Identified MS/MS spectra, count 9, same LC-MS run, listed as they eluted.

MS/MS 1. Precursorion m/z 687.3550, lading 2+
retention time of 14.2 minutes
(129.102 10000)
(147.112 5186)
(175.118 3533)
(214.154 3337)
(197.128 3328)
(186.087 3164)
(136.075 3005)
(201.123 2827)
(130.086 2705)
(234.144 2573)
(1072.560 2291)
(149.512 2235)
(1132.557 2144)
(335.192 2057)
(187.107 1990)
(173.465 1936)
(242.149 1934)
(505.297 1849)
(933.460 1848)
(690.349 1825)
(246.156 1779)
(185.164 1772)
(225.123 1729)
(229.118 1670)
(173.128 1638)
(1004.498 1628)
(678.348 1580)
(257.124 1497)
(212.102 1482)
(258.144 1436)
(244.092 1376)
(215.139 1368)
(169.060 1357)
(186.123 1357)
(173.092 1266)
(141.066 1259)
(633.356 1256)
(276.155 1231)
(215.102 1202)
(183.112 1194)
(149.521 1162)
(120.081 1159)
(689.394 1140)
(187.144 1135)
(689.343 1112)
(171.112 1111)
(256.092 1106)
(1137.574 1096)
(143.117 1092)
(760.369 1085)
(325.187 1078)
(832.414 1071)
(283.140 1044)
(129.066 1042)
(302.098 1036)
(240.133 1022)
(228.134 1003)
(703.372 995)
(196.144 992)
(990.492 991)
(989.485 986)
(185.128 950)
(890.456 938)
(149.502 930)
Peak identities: 147.11 (y1 +K); 234.14 (y2 +S); 335.19 (y3 +T); 505.30 (y5 +GL); 633.36 (y6 +Q); 890.46 (y8 +EQ); 1004.50 (y9 +N); 1132.56 (y11 +GA); 242.15 (b2 +QL); 129.10 (y1-H2O); 130.09 (y1-NH3); 225.12 (b2-NH3); 214.15 (a2); 678.35 (parent-H2O²⁺)
Match: QLGANEQQGLTSK
Confidence: 99%
Chemical formula: C56H96N18O22
Matched intensity: 34%

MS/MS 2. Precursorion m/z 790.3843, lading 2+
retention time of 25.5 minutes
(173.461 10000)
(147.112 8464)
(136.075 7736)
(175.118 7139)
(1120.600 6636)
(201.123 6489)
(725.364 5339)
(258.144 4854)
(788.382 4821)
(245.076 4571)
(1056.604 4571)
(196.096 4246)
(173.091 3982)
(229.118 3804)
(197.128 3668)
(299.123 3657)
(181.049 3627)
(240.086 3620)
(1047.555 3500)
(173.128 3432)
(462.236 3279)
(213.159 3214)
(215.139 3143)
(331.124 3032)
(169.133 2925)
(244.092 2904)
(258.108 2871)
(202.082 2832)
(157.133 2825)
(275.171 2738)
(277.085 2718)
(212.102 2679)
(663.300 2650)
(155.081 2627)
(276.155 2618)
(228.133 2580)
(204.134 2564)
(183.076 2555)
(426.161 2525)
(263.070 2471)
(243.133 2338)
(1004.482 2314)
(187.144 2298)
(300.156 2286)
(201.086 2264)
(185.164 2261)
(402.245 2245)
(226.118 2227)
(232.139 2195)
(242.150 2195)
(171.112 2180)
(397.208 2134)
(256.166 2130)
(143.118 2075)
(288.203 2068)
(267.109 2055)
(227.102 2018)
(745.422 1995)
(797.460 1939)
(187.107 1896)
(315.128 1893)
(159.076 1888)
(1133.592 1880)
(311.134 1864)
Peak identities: 175.12 (y1 +R); 232.14 (y2 +G); 402.25 (y4 +GI); 201.12 (b2 +TV); 797.46 (y9-CH4SO); 173.13 (a2)
Match: TVM(ox)ENQGAALM(ox)GIGR
Confidence: 90%
Chemical formula: C63H110N20O23S2
Matched intensity: 11%

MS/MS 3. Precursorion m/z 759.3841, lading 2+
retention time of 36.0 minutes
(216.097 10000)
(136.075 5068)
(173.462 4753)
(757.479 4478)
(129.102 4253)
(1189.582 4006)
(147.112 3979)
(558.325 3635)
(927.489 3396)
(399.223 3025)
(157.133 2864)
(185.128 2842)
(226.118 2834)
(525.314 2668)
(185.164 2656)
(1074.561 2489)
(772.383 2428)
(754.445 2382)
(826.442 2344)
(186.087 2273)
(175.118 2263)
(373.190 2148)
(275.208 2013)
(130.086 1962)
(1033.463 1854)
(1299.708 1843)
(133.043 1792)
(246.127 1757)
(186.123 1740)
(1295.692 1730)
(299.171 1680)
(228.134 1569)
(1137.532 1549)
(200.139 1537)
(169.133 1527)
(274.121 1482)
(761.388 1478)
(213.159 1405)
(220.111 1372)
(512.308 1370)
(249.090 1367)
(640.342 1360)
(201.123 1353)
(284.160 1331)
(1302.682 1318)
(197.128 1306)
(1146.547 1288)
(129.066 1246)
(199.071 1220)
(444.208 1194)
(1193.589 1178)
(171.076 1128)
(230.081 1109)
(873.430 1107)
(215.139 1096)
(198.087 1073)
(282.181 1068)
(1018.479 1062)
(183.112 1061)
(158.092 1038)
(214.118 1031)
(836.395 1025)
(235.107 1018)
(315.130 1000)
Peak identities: 147.11 (y1 +K); 525.31 (y4 +HQI); 640.34 (y5 +D); 826.44 (y7 +SV); 927.49 (y8 +T); 1074.56 (y9 +F); 1189.58 (y10 +D); 216.10 (b2 +TN); 444.21 (b4 +ID); 129.10 (y1-H2O); 130.09 (y1-NH3); 198.09 (b2-H2O); 199.07 (b2-NH3)
Match: TNIDFTSVDHQIK
Confidence: 99%
Chemical formula: C66H104N18O23
Matched intensity: 30%

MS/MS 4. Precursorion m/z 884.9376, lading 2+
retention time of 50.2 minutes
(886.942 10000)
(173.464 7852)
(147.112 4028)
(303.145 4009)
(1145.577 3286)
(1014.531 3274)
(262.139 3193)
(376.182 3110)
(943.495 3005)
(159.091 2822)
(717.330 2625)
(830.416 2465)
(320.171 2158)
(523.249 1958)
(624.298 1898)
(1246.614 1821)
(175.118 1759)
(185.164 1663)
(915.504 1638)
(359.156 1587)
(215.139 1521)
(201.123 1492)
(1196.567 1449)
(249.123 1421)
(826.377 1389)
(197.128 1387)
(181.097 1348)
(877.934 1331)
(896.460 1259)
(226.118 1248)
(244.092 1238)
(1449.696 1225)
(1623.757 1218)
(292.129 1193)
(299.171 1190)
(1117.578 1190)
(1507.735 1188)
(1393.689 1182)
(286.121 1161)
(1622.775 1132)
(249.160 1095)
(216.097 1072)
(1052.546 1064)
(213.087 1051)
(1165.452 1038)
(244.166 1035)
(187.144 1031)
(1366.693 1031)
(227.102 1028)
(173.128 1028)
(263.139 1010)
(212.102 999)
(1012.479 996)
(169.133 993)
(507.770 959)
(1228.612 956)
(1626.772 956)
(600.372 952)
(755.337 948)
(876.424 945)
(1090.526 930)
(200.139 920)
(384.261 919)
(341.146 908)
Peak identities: 147.11 (y1 +K); 262.14 (y2 +D); 376.18 (y3 +N); 523.25 (y4 +F); 624.30 (y5 +T); 755.34 (y6 +M); 826.38 (y7 +A); 1052.55 (y9 +II); 1449.70 (y13); 320.17 (b2 +YR); 717.33 (b6); 830.42 (b7 +I); 943.50 (b8 +I); 1014.53 (b9 +A); 507.77 (b9²⁺); 1145.58 (b10 +M); 1246.61 (b11 +T); 1393.69 (b12 +F); 1507.74 (b13 +N); 1622.78 (b14 +D); 359.16 (y3-NH3); 303.15 (b2-NH3); 1228.61 (b11-H2O); 915.50 (a8); 1117.58 (a10); 876.42 (parent-NH3²⁺); 212.10 (int(PN)); 249.12 (int(TF))
Match: YRPNADIIAMTFNDK
Confidence: 99%
Chemical formula: C78H121N21O24S
Matched intensity: 48%

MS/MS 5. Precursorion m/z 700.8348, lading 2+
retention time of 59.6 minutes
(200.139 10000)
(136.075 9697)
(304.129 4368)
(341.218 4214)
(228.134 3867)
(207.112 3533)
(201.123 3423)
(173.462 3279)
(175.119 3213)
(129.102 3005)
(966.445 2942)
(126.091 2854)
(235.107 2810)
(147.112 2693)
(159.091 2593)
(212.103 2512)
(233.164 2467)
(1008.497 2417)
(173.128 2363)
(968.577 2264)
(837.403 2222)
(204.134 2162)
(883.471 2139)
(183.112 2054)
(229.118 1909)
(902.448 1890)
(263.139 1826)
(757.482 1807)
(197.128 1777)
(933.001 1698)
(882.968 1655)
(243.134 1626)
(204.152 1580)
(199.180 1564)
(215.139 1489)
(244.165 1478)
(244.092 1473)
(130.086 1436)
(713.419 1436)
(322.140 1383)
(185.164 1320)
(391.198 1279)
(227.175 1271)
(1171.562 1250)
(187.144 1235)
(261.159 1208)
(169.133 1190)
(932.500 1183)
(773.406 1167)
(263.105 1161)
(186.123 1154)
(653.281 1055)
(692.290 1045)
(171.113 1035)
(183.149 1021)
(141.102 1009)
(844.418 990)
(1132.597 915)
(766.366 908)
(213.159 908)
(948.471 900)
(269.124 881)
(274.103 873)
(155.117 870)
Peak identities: 147.11 (y1 +K); 653.28 (y5); 766.37 (y6 +I); 837.40 (y7 +A); 966.45 (y8 +E); 322.14 (b3 +SSF); 129.10 (y1-H2O); 130.09 (y1-NH3); 773.41 (y7-CH4SO); 902.45 (y8-CH4SO); 304.13 (b3-H2O)
Match: SSFLEAIM(ox)EETK
Confidence: 90%
Chemical formula: C60H97N13O23S
Matched intensity: 17%

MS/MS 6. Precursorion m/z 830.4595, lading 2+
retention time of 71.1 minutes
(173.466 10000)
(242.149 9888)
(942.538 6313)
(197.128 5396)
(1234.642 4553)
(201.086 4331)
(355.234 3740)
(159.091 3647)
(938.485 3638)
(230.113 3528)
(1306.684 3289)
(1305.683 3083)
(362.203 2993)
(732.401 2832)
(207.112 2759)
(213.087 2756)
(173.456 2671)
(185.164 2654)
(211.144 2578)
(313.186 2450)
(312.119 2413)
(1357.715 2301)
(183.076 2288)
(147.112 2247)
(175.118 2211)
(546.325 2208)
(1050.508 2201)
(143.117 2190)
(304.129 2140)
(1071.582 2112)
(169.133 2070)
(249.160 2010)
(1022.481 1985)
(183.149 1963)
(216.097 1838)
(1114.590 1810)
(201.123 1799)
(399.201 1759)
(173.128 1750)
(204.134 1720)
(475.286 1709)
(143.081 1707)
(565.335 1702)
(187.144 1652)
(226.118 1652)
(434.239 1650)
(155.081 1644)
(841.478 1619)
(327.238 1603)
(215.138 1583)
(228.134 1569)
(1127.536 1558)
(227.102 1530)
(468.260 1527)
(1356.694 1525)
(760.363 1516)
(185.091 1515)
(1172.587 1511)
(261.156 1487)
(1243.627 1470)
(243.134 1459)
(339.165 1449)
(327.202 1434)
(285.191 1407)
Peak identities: 147.11 (y1 +K); 204.13 (y2 +G); 362.20 (y4 +GT); 475.29 (y5 +I); 546.33 (y6 +A); 732.40 (y7 +W); 942.54 (y9 +PI); 1071.58 (y10 +E); 1234.64 (y11 +Y); 1305.68 (y12 +A); 143.08 (b2 +AA); 242.15 (b3 +V); 355.23 (b4 +I); 1114.59 (b10); 327.24 (a4); 216.10 (int(GTG)); 468.26 (int(PIWA)); 159.09 (imm W); 1306.68 (y12 13C)
Match: AAVIAYEPIWAIGTGK
Confidence: 99%
Chemical formula: C79H122N18O21
Matched intensity: 36%

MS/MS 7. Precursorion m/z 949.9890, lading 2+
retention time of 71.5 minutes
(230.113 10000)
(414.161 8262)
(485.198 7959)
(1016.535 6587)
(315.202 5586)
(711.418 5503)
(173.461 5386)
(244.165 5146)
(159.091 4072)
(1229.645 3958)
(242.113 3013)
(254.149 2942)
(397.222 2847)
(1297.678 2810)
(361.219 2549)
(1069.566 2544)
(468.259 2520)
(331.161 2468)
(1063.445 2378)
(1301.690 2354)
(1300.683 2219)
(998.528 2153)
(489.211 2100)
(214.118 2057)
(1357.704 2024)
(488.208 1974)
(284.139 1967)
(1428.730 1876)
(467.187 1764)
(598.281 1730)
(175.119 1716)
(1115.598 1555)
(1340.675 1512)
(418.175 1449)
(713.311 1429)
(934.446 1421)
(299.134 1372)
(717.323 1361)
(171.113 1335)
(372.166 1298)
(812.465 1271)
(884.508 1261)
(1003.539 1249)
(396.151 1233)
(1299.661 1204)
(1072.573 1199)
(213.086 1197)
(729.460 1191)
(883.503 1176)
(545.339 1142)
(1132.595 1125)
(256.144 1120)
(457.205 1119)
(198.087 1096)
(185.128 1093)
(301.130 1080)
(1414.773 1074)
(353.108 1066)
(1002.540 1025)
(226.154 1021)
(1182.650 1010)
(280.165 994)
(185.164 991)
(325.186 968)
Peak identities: 175.12 (y1 +R); 361.22 (y3 +SV); 545.34 (y5 +AL); 729.46 (y7 +LA); 1016.54 (y10 +GDD); 1115.60 (y11 +V); 1229.65 (y12 +N); 1357.70 (y13 +Q); 1428.73 (y14 +A); 171.11 (b2 +VA); 998.53 (y10-H2O); 1340.68 (y13-NH3); 372.17 (int(AWN)); 159.09 (imm W)
Match: VAWNAQNVGDDLAALSVR
Confidence: 99%
Chemical formula: C82H131N25O27
Matched intensity: 22%

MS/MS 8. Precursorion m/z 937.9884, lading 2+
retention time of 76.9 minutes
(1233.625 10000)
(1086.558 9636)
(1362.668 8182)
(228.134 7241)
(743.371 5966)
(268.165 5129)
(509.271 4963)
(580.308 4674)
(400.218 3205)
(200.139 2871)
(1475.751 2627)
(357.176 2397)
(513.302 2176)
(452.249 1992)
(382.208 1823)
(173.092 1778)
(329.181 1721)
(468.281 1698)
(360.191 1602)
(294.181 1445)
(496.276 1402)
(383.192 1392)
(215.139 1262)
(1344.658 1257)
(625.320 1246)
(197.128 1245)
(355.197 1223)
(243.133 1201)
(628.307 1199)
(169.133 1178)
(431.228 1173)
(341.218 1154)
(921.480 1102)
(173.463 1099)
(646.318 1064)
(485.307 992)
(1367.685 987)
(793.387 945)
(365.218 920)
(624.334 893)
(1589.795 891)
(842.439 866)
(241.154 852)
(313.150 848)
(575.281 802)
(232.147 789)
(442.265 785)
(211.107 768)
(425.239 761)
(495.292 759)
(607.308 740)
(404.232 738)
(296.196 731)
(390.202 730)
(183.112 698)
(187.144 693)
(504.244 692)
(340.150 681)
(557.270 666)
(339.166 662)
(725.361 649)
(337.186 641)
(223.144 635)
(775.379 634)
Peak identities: 294.18 (y2 +FK); 365.22 (y3 +A); 452.25 (y4 +S); 509.27 (y5 +G); 580.31 (y6 +A); 743.37 (y7 +Y); 842.44 (y8 +V); 1086.56 (y10 +FP); 1233.63 (y11 +F); 1362.67 (y12 +E); 1475.75 (y13 +L); 1589.80 (y14 +N); 173.09 (b2 +AT); 400.22 (b4 +LN); 513.30 (b5 +L); 725.36 (y7-H2O); 921.48 (y9-H2O); 1344.66 (y12-H2O); 268.17 (b3-H2O); 382.21 (b4-H2O); 383.19 (b4-NH3); 495.29 (b5-H2O); 496.28 (b5-NH3); 624.33 (b6-H2O); 625.32 (b6-NH3); 485.31 (a5); 169.13 (int(PV-CO)); 187.14 (int(TL-CO)); 197.13 (int(PV)); 200.14 (int(LN-CO)); 215.14 (int(TL)); 228.13 (int(LN)); 243.13 (int(LE)); 329.18 (int(TLN)); 339.17 (int(NLE-H2O)); 341.22 (int(LNL)); 357.18 (int(NLE)); 360.19 (int(PVY)); 390.20 (int(LEF)); 431.23 (int(PVYA)); 442.27 (int(TLNL)); 504.24 (int(NLEF)); 575.28 (int(PVYAGS))
Match: ATLNLEFFPVYAGSAFK
Confidence: 99%
Chemical formula: C91H131N19O24
Matched intensity: 85%

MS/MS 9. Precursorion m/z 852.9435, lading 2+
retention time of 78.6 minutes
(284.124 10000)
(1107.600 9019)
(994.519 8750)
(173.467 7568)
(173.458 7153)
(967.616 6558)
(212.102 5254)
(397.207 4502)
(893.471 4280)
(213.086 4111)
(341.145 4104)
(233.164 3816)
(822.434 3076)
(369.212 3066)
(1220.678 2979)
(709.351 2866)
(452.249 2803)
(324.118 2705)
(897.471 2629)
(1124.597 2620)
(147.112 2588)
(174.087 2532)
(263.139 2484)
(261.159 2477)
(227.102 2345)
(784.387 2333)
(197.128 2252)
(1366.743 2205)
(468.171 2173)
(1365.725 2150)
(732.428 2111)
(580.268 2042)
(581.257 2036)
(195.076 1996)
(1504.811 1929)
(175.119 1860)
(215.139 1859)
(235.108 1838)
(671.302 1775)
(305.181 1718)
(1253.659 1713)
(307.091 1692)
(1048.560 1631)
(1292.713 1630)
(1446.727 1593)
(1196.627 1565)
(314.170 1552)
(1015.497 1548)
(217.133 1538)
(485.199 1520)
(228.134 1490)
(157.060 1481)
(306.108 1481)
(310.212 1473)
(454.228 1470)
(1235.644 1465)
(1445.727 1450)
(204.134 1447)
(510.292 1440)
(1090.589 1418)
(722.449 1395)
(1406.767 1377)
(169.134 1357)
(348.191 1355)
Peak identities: 147.11 (y1 +K); 204.13 (y2 +G); 305.18 (y3 +T); 452.25 (y4 +F); 709.35 (y6 +EQ); 822.43 (y7 +I); 893.47 (y8 +A); 994.52 (y9 +T); 1107.60 (y10 +L); 1220.68 (y11 +I); 485.20 (b5); 468.17 (b5-NH3); 580.27 (b6-H2O); 581.26 (b6-NH3); 174.09 (a2); 284.12 (int(PDA)); 314.17 (int(AIE)); 397.21 (int(PDAI)); 510.29 (int(PDAIL))
Match: NSPDAILTAIEQFTGK
Confidence: 98%
Chemical formula: C75H121N19O26
Matched intensity: 38%

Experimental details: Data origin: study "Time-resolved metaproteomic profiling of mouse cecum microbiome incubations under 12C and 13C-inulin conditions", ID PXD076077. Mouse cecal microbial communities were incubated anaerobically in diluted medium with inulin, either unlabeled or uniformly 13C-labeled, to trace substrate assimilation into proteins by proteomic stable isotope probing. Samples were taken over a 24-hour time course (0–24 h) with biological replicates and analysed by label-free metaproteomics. The sample was digested using trypsin. Fragmentation was carried out by HCD, with Orbitrap Fusion as the instrument.